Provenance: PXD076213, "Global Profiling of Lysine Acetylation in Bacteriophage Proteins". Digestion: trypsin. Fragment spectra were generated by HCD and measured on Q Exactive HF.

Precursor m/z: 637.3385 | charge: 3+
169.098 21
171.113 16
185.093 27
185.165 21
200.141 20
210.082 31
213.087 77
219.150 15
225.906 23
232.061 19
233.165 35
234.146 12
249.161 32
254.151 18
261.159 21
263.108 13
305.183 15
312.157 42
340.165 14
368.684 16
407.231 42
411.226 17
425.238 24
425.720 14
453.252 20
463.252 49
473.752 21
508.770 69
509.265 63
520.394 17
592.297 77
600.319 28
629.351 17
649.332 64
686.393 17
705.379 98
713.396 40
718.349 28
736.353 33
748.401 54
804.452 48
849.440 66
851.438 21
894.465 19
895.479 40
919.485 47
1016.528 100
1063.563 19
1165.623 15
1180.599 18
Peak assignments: 233.165 a2 | 234.146 y2 | 261.159 b2 | 305.183 y3 | 312.157 int PDV | 425.238 int PDVI | 463.252 y5 | 508.770 y10++ | 592.297 y6 | 600.319 b6-H2O | 705.379 y7 | 713.396 b7-H2O | 804.452 y8 | 894.465 b8 | 919.485 y9 | 1016.528 y10
Putative IDs:
#1 FLAQGTIYPDVIESAASK 0.99
Chemical formula: C87H136N20O28; Share of listed intensity explained: 43%; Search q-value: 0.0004; Precursor neutral mass: 1908.994 Da